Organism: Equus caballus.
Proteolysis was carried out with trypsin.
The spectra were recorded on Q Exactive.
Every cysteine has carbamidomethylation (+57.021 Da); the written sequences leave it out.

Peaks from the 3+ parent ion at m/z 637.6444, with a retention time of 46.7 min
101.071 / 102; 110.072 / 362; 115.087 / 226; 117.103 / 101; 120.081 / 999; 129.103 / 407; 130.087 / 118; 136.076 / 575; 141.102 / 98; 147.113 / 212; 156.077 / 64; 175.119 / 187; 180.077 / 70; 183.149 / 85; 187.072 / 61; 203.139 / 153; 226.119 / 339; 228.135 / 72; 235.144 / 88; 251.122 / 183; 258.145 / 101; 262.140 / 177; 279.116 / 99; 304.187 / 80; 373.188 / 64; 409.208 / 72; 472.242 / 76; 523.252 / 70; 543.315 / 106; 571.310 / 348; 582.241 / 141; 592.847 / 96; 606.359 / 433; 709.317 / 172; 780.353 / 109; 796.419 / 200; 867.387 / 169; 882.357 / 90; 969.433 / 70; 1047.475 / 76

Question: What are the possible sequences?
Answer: KEDVVPQFTSAGENFDK
Probability correct: 0.99

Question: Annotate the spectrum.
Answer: 101.07 (immonium Q); 120.08 (immonium F); 129.10 (y1-H2O+); 130.09 (y1-NH3+); 147.11 (y1+); 258.15 (b2+); 262.14 (y2+); 373.19 (int PQF); 409.21 (y3+); 472.24 (b4+); 523.25 (y4+); 543.32 (a5+); 571.31 (b5+); 709.32 (y6+); 780.35 (y7+); 796.42 (b7+); 867.39 (y8+)

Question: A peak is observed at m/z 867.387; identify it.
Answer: Ion: y8+. m/z: 867.387. Corresponds to the last 8 residues (SAGENFDK), charge 1+.

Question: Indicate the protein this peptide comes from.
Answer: Cytosol aminopeptidase (LAP3, A0A3Q2HRL1), residues 71 to 87.

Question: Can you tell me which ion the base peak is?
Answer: The ion immonium F gives the peak at m/z 120.081; it corresponds to the immonium ion of phenylalanine.